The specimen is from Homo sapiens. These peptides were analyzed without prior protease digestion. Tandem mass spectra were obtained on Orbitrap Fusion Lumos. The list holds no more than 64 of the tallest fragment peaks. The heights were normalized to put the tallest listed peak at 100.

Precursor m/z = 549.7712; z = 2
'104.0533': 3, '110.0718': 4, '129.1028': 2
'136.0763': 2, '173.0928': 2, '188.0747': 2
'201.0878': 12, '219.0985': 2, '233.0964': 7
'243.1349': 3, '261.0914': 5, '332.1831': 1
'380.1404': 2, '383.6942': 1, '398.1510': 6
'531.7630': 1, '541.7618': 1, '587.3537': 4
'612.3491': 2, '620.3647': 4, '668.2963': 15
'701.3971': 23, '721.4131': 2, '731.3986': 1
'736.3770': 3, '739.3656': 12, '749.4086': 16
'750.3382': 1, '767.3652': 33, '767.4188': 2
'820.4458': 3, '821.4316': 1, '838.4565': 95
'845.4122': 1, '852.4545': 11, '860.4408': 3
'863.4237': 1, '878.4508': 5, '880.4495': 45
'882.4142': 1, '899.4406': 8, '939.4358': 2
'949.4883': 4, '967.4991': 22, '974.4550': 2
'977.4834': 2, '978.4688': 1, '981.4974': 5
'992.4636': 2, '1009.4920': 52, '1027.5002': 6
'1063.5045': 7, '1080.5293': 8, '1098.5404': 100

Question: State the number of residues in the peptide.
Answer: Its length is 9 residues.

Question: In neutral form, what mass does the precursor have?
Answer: 1097.528 Da, from (m/z − 1.00728) × 2.

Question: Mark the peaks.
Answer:
y_2	219.10
y_3	332.18
y_5	587.35
y_6	701.40
y_7	838.46
y_8	967.50
b_2	261.09
b_3	398.15
b_5	668.30
b_6	767.37
b_7	880.45
b_8	1009.49
y_2-H2O	201.09
y_7-H2O	820.45
y_7-NH3	821.43
y_8-H2O	949.49
b_3-H2O	380.14
b_6-NH3	750.34
b_7-NH3	863.42
b_8-NH3	992.46
a_2	233.10
a_6	739.37
a_7	852.45
a_8	981.50
parent	1098.54
internal LE	243.13
Imm-M	104.05
Imm-H	110.07

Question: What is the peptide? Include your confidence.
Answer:
1. MEHNRVLEA (firm)

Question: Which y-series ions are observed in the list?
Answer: y2, y3, y5, y6, y7 and y8.